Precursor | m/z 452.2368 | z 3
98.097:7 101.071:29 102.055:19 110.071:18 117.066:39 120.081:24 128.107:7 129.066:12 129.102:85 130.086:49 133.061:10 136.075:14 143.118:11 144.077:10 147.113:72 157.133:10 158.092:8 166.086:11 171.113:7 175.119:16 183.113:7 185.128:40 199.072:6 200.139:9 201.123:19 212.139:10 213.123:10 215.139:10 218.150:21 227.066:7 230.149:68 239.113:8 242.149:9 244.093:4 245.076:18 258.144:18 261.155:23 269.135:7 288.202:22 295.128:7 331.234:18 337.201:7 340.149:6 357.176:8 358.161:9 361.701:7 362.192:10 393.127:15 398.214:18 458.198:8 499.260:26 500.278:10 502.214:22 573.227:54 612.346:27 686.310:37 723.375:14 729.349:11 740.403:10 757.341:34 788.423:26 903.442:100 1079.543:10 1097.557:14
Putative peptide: [Carbamidomethyl]-SLEDLQLTHNK [55%] or another sequence or form [45%]
Observed mass: 1353.689 Da
Ion assignments:
imm Q 101.07
imm E 102.06
imm H 110.07
a1 117.07
y1-H2O 129.10
y1-NH3 130.09
y1 147.11
a2 230.15
b2 258.14
y2 261.16
int(LED-H2O) 340.15
int(DLQ) 357.18
int(LED) 358.16
y6-H2O^2 361.70
y6-NH3^2 362.19
y3 398.21
y4 499.26
b4 502.21
y5 612.35
y6-NH3 723.38
y6 740.40
y9-H2O 1079.54
y9 1097.56

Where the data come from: In terms of species, the sample is from Homo sapiens. Experimental condition: material: cerebrospinal fluid. Digested with trypsin. Spectra from Q Exactive. Fragment m/z values are singly charged equivalents where a charge could be assigned, and as recorded otherwise.